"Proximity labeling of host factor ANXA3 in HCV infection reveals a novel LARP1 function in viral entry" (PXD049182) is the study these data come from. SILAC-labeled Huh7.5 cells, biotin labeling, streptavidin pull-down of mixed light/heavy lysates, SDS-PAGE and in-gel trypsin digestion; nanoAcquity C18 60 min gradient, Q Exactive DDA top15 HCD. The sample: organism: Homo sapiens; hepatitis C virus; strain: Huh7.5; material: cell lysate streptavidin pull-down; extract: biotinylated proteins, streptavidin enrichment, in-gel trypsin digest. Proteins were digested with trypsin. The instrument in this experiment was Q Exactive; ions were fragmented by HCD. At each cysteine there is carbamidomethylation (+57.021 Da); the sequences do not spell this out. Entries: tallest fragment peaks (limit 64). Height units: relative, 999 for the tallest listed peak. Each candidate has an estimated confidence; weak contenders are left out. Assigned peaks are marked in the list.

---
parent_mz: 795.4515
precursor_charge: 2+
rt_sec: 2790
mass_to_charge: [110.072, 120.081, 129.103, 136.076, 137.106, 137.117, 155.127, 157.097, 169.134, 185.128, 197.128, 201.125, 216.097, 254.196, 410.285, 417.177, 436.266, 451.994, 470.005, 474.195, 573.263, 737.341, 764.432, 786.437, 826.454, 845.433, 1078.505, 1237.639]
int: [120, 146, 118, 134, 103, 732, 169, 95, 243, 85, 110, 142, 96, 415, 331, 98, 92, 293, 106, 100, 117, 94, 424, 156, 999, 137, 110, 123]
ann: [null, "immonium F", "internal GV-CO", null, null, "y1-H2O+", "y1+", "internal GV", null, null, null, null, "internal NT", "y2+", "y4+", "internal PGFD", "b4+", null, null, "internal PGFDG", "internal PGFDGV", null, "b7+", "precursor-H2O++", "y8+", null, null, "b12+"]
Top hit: K[Label:13C(6)15N(2)]AEVNTIPGFDGVVK[Label:13C(6)15N(2)] (good, 90%)
Modified residues: a heavy SILAC label on K1 and a heavy SILAC label on K15
Chemical formula: C59[13C]12H116N14[15N]4O22
Precursor error: +5.6 ppm
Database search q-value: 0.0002
Measured neutral mass: 1588.888 Da
Stretches of unproven order: K1-V4, N5-I7, P8-D11